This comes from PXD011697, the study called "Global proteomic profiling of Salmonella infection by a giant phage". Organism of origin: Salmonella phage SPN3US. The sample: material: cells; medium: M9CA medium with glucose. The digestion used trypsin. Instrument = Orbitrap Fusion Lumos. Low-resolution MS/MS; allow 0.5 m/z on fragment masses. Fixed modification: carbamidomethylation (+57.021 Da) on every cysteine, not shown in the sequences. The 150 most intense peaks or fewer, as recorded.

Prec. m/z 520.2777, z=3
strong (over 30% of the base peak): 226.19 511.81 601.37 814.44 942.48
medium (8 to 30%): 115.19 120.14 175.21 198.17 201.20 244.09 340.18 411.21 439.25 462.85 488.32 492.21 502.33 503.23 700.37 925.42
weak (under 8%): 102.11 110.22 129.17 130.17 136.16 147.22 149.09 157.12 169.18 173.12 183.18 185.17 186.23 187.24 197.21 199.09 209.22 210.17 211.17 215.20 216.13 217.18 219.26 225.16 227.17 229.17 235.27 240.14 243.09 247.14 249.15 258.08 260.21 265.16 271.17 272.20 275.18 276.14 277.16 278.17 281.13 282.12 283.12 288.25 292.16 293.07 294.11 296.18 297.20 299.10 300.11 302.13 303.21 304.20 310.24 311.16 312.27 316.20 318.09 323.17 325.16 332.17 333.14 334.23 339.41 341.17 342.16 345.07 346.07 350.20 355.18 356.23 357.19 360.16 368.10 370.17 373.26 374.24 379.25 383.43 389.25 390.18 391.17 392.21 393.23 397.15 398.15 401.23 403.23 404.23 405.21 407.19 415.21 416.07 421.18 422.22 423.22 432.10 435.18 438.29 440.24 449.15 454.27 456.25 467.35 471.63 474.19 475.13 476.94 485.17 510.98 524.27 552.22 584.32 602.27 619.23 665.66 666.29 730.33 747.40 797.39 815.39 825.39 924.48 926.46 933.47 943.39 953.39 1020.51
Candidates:
- VEYFSSVKPDLFK [firm]
Chemical formula: C75H111N15O21
Theoretical neutral mass: 1557.8079 Da
Precursor mass error: +2.2 ppm
Share of listed intensity explained: 12%
Backbone bonds with an ion: 3 of 12
Observed mass: 1557.811 Da
Explained peaks:
115.19 b2++
120.14 Imm-F
136.16 Imm-Y
201.20 a2
229.17 b2
244.09 y6-H2O+++
294.11 y2
601.37 y5-H2O
747.40 y6